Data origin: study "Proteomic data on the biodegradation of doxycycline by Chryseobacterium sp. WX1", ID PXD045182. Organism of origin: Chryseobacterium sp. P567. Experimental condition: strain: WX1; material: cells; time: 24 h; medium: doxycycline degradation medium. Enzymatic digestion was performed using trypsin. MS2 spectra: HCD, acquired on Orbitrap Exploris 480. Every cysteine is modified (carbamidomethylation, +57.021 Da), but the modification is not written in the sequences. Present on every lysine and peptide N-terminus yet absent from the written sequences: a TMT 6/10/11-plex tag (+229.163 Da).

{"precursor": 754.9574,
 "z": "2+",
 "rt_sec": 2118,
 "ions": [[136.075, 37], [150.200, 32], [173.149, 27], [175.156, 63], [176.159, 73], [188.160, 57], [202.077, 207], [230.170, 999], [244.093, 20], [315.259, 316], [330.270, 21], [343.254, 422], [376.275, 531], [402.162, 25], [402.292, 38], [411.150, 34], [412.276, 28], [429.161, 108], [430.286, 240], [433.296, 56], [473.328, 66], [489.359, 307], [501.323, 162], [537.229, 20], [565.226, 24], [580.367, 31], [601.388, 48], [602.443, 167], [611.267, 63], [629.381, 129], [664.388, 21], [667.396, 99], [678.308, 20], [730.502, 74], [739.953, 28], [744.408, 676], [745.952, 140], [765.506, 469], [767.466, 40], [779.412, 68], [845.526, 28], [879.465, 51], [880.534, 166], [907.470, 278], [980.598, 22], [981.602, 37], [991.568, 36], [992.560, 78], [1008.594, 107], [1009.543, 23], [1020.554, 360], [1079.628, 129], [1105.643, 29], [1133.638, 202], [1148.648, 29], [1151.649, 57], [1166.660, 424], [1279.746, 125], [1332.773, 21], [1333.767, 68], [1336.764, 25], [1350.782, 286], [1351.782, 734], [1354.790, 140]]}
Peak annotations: [(376.275, "y1+"), (489.359, "y2+"), (602.443, "y3+"), (765.506, "y4+"), (880.534, "y5+"), (1008.594, "y6+"), (1079.628, "y7+"), (1166.660, "y8+"), (343.254, "b1+"), (430.286, "b2+"), (501.323, "b3+"), (629.381, "b4+"), (744.408, "b5+"), (907.470, "b6+"), (1020.554, "b7+"), (1133.638, "b8+"), (991.568, "y6-NH3+"), (1148.648, "y8-H2O+"), (412.276, "b2-H2O+"), (315.259, "a1+"), (402.292, "a2+"), (473.328, "a3+"), (601.388, "a4+"), (992.560, "a7+"), (1105.643, "a8+"), (745.952, "precursor-H2O++"), (244.093, "int. QD"), (402.162, "int. SAQD"), (136.075, "immonium Y"), (230.170, "tag ion")]
What it could be:
  ISAQDYLLK: 99%
Modifications: only the fixed ones
Chemical formula: C64[13C]8H119N13[15N]2O19
Monoisotopic mass: 1507.9016 Da
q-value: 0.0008
Residues the ladder does not order: none